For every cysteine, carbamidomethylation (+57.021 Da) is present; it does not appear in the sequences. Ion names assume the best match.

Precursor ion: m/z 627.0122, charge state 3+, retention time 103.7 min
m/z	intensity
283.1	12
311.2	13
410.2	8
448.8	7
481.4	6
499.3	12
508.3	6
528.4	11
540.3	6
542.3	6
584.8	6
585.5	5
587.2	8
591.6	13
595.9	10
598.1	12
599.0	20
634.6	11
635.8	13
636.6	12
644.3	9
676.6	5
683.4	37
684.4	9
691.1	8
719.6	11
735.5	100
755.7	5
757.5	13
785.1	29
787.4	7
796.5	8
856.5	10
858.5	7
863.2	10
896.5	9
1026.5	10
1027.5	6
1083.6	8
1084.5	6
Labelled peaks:
| m/z | ion |
|---|---|
| 735.5 | y13 2+ |
| 683.4 | y6 |
| 785.1 | y14 2+ |
| 599.0 | b10 2+ |
| 311.2 | b2 |
| 499.3 | y4 |
| 283.1 | a2 |
| 634.6 | b11 2+ |
| 863.2 | b15 2+ |
| 684.4 | y6 13C |
| 1083.6 | b9 |
| 410.2 | b3 |
| 691.1 | b12 2+ |
| 796.5 | y7 |
| 858.5 | y15 2+ |
| 542.3 | b9 2+ |
| 481.4 | y4-H2O |
| 1084.5 | b9 13C |
| 755.7 | b13 2+ |
Best hit: YFVPPDK(+8)DLLALEQSK(+8)
Reliability: firm, 99%
Other contenders: nothing close
Formula: C75[13C]12H135N15[15N]4O26; Precursor error: +2.0 ppm; Matched intensity: 62%; From protein: Pyruvate dehydrogenase phosphatase regulatory subunit, mitochondrial (PDPR, Q8NCN5); Position in protein: 484-499; Species: Homo sapiens; Measured neutral mass: 1878.015 Da; Residues whose order the peaks leave open: P4-L9, Q14-S15

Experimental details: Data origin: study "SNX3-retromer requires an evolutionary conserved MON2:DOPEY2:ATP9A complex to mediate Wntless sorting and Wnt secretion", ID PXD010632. The sample was taken from Homo sapiens. The study identifies interaction partners of the retromer-associated sorting nexin SNX3 in human cells to understand how SNX3-retromer sorts the Wnt chaperone Wntless. GFP, GFP-SNX3 and GFP-SNX12 expressing RPE-1 cells were SILAC-labelled, immunoisolated with GFP traps, pooled and analysed together in one multiplexed LC-MS/MS dataset. Experimental condition: strain: RPE-1; material: cell lysate; extract: GFP nanotrap immunoprecipitation; silac channels: GFP (light), GFP-SNX3 (medium), GFP-SNX12 (heavy). Digestion of the proteins employed trypsin. Spectra were recorded on LTQ Orbitrap Velos using CID fragmentation. The fragment scans are low resolution (about ±0.5 m/z).